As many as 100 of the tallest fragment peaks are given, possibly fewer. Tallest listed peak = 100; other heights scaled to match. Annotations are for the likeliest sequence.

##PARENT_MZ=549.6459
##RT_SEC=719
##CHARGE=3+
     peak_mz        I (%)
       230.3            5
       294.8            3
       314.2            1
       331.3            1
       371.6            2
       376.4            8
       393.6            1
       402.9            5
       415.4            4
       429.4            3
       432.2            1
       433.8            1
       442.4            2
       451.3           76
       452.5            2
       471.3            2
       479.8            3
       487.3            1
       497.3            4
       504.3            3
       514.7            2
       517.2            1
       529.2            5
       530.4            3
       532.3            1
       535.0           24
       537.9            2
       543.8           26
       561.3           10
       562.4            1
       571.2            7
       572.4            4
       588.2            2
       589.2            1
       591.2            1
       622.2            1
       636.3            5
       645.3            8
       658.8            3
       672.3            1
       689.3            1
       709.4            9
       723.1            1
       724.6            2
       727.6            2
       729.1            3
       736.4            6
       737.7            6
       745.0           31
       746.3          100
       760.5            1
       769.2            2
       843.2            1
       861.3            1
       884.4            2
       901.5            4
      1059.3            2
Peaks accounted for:
- 376.4: y1
- 504.3: y2
- 561.3: y3
- 746.3: y5
- 658.8: y10^2
- 294.8: b3^2
- 901.5: b6
- 451.3: b6^2
- 479.8: b7^2
- 636.3: b10^2
- 571.2: b3-NH3
- 535.0: b8-H2O^2
- 562.4: y3 M+1
Candidates, best first:
1. [TMT6plex]-TTRPTDGQGQK[TMT6plex] [99%]
Modifications: a TMT 6/10/11-plex tag on the N-terminus and a TMT 6/10/11-plex tag on K11
Molecular formula: C63[13C]8H121N19[15N]2O23
Share of listed intensity explained: 60%
Bonds covered: 7 of 10
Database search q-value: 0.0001
Stretches of unproven order: T2-R3, P4-D6

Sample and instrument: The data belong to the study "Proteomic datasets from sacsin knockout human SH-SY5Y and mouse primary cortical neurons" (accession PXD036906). The sample material stems from Mus musculus. The protein sample was treated with trypsin for digestion. Peptides were fragmented with CID. Fragment tolerance: 0.5 m/z.